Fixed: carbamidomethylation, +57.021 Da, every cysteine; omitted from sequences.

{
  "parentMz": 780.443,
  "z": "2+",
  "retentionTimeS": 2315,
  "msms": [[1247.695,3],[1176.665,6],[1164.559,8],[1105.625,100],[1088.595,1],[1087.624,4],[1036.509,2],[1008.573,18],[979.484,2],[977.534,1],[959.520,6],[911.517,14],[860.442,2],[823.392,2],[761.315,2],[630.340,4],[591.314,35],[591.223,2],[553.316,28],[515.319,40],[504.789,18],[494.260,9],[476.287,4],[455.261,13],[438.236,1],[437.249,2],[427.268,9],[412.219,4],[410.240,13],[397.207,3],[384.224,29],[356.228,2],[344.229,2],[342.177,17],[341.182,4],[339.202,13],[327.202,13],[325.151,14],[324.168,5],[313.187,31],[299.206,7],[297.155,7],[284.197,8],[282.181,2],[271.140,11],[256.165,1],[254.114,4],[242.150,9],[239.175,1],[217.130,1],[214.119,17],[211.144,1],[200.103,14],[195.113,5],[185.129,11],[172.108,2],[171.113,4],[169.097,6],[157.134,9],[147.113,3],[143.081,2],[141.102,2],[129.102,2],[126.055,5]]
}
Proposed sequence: ALQAAPPPALDPATVK, probability 0.99
Explained intensity: 73% | Backbone bonds with an ion: 9 of 15 | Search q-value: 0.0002 | Source protein: Lumazine-binding domain protein (CCNA_00889, A0A0H3C5U5) | Position in protein: 10-25 | Precursor neutral mass: 1558.871 Da | Termini: one end was not made by the enzyme
Matched peaks:
| m/z | ion |
|---|---|
| 1105.625 | y11 |
| 515.319 | y5 |
| 591.314 | internal-PPPALD |
| 313.187 | b3 |
| 384.224 | b4 |
| 553.316 | y11++ |
| 1008.573 | y10 |
| 504.789 | y10++ |
| 200.103 | internal-QA |
| 911.517 | y9 |
| 455.261 | b5 |
| 271.140 | internal-QAA |
| 185.129 | b2 |
| 427.268 | a5 |
| 242.150 | internal-LQ |
| 494.260 | internal-PPALD |
| 157.134 | a2 |
| 1176.665 | y12 |
| 169.097 | internal-AP |
| 195.113 | internal-PP |
| 1087.624 | y11-H2O |
| 476.287 | internal-PPPAL |
| 630.340 | y6 |
| 147.113 | y1 |
| 1247.695 | y13 |
| 397.207 | internal-PALD |
| 356.228 | a4 |
| 143.081 | internal-AA |
| 141.102 | internal-AP-CO |
| 437.249 | b5-H2O |
| 129.102 | y1-H2O |
| 172.108 | internal-QA-CO |
| 282.181 | internal-PAL |
| 438.236 | b5-NH3 |
| 1088.595 | y11-NH3 |

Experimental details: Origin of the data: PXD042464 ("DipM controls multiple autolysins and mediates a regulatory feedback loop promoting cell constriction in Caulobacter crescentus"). The sample under study is from Caulobacter vibrioides. Recorded for this sample: strain: NA1000 derivative; material: cells; extract: anti-FLAG co-immunoprecipitation after formaldehyde crosslinking. Proteins were proteolysed with trypsin. MS2 spectra: HCD, acquired on Q Exactive Plus.